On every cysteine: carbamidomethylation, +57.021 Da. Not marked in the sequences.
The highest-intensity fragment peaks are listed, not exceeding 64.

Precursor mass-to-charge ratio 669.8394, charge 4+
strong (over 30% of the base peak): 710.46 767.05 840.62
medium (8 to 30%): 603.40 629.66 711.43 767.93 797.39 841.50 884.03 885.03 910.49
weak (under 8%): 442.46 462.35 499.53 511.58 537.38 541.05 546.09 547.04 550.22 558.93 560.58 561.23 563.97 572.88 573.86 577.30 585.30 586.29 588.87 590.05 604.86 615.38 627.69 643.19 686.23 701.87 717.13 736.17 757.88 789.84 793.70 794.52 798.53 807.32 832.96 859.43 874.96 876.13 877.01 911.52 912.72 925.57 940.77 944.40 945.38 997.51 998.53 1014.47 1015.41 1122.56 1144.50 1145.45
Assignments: {"577.30": "y4", "807.32": "y6 +TE", "944.40": "y7 +H", "603.40": "y9^2+ +NF", "710.46": "y11^2+ +IT", "767.05": "y12^2+ +L", "840.62": "y13^2+ +F", "884.03": "y14^2+ +S", "462.35": "b4", "797.39": "b7 +GYD", "910.49": "b8 +I", "997.51": "b9 +S", "1144.50": "b10 +F", "629.66": "b11^2+ +L", "911.52": "b8 M+1", "945.38": "y7 M+1", "998.53": "b9 M+1"}
Call: K(+8)PVEGYDISFLITNFHTEQMYK(+8) - 0.99
PTMs: a heavy SILAC label on K1 and a heavy SILAC label on K22
Chemical formula: C111[13C]12H182N24[15N]4O36S
Calculated monoisotopic mass: 2675.3276 Da
Bonds covered: 10 of 21
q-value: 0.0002
Protein match: Actin-related protein 2/3 complex subunit 4 (ARPC4, P59998)
Residues: 107-128
Neutral mass: 2675.328 Da
Stretches of unproven order: K1-E4, G5-D7, I12-T13, N14-F15, T17-E18, Q19-K22

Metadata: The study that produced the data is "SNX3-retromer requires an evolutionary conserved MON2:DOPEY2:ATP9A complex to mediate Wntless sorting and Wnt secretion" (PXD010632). The sample was sourced from Homo sapiens. The peptides come from proteins digested with trypsin. MS/MS on LTQ Orbitrap Velos, fragmentation by CID. Fragment m/z values are accurate only to about 0.5.